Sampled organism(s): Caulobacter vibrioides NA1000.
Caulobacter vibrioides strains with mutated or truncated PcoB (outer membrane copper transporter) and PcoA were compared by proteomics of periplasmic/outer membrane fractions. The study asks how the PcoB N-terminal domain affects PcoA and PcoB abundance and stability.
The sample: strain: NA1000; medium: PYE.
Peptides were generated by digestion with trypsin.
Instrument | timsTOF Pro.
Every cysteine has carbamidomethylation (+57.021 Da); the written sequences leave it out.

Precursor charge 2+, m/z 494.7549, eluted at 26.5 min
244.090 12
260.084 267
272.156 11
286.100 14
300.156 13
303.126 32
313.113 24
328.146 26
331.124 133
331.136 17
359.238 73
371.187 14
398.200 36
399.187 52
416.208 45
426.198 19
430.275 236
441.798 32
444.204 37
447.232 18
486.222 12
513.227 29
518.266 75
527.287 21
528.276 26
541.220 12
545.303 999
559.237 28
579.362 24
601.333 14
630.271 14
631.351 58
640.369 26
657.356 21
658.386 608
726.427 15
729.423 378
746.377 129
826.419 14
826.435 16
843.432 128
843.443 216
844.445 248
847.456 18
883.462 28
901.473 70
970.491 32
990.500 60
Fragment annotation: 359.238 [y3], 430.275 [y4], 545.303 [y5], 658.386 [y6], 729.423 [y7], 844.445 [y8], 901.473 [y9], 260.084 [b3], 331.124 [b4], 444.204 [b5], 559.237 [b6], 630.271 [b7], 527.287 [y5-H2O], 528.276 [y5-NH3], 640.369 [y6-H2O], 826.435 [y8-H2O], 883.462 [y9-H2O], 313.113 [b4-H2O], 426.198 [b5-H2O], 541.220 [b6-H2O], 244.090 [internal-GDA], 300.156 [internal-DAL]
Best candidate: SGDALDAIAR
Probability correct: 0.99
Other contenders: none close
Mods: none
Precursor mass error: -3.3 ppm
Backbone bonds with an ion: 7 of 9
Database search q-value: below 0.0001
Source protein: Cell division protein DipM (dipM, A0A0H3C9Q9)
Protein positions: 127-136
Protein's organism: Caulobacter vibrioides
Precursor neutral mass: 987.495 Da